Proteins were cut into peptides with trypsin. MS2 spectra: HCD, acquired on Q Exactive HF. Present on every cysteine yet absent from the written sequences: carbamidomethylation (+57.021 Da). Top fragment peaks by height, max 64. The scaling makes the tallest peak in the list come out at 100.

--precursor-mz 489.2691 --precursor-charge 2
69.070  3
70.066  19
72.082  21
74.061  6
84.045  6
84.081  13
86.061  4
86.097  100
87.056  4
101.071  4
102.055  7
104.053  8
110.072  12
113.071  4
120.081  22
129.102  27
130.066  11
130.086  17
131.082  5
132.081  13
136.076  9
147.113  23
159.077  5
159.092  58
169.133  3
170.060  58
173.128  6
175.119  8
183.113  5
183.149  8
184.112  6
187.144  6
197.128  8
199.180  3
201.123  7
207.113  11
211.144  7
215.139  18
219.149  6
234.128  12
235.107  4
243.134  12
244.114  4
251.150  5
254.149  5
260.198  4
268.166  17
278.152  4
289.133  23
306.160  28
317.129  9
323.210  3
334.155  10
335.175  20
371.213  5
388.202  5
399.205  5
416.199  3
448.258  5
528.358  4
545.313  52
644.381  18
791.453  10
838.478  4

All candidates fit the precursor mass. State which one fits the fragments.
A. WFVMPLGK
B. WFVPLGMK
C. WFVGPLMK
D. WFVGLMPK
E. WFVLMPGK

Pick B, WFVPLGMK. b and y ions matched in the spectrum: 5 for A, 8 for B, 6 for C, 5 for D and 5 for E.

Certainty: 0.99
Fragment assignments:
- P immonium, 70.066
- V immonium, 72.082
- K-NH3 immonium, 84.081
- L/I immonium, 86.097
- M immonium, 104.053
- F immonium, 120.081
- y1-H2O, 129.102
- y1-NH3, 130.086
- y1, 147.113
- W immonium, 159.092
- VP-CO internal, 169.133
- PL-CO internal, 183.149
- VP internal, 197.128
- PL internal, 211.144
- PLG internal, 268.166
- y2, 278.152
- a2, 306.160
- b2, 334.155
- y3, 335.175
- PLGM internal, 399.205
- y4, 448.258
- y5, 545.313
- y6, 644.381
- y7, 791.453